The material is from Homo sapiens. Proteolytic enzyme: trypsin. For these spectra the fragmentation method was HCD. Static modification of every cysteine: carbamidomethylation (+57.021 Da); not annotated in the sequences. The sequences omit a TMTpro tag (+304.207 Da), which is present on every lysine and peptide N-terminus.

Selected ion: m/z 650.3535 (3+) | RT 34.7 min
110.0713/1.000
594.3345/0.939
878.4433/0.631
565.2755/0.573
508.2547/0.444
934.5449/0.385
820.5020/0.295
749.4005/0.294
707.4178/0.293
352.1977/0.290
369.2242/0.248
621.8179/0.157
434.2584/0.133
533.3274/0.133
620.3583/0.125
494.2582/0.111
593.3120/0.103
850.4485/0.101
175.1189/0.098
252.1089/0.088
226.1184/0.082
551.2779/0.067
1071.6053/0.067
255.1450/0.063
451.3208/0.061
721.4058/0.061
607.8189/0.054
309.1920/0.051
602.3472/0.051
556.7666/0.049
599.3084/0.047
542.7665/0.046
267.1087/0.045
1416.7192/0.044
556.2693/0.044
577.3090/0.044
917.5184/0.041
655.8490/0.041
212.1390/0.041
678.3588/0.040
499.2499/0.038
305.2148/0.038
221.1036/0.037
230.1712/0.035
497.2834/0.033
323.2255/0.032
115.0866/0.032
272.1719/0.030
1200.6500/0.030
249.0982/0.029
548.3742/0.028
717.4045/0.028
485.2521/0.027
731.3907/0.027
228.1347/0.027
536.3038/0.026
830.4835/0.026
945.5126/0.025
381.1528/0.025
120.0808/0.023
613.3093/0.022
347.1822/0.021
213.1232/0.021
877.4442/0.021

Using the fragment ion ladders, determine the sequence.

From precursor m/z 650.3535 and charge 3+, the neutral mass comes to 1948.039 Da.

With water plus a proton (19.018) as the starting point, the y ladder from the C-terminus reads:
y1 175.1189: +156.1011 = R
y2 272.1719: +97.0530 = P
y3 369.2242: +97.0523 = P
y4 497.2834: +128.0592 = Q
y5 594.3345: +97.0511 = P
y6 707.4178: +113.0833 = L/I
y7 820.5020: +113.0842 = L/I
y8 934.5449: +114.0429 = N
y9 1071.6053: +137.0604 = H
y10 1200.6500: +129.0447 = E
y12 1416.7192: +216.0692 = maybe D + T, or E + S; order not shown
Interval from the last y ion to the full peptide (MH+): 532.33 = maybe D + L/I, or E + V, after taking off the terminal +304.21; order not shown

From the N-terminus, the b series, with one proton (1.007) as its origin:
b1 434.2584: +433.2511 = E with the terminal +304.21
b2 533.3274: +99.0690 = V
b3 620.3583: +87.0309 = S
b4 749.4005: +129.0422 = E
b5 878.4433: +129.0428 = E

The peptide in the match is EVSEEHNLLPQPPR, at 1948.034 Da by calculation. Note that the steps do not separate L from I.

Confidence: firm, 99%
Assigned peaks: 110.0713 Imm-H; 175.1189 y(1); 226.1184 internal PQ; 228.1347 internal NL; 249.0982 internal EH-H2O; 252.1089 internal HN; 255.1450 y(2)-NH3; 267.1087 internal EH; 272.1719 y(2); 305.2148 tag ion; 352.1977 y(3)-NH3; 369.2242 y(3); 381.1528 internal EHN; 434.2584 b(1); 497.2834 y(4); 499.2499 b(6)-H2O^2; 508.2547 b(6)^2; 533.3274 b(2); 536.3038 y(9)^2; 556.2693 b(7)-H2O^2; 556.7666 b(7)-NH3^2; 565.2755 b(7)^2; 577.3090 y(5)-NH3; 594.3345 y(5); 602.3472 b(3)-H2O; 613.3093 b(8)-NH3^2; 620.3583 b(3); 621.8179 b(8)^2; 678.3588 b(9)^2; 707.4178 y(6); 721.4058 a(4); 731.3907 b(4)-H2O; 749.4005 b(4); 820.5020 y(7); 850.4485 a(5); 878.4433 b(5); 917.5184 y(8)-NH3; 934.5449 y(8); 1071.6053 y(9); 1200.6500 y(10); 1416.7192 y(12)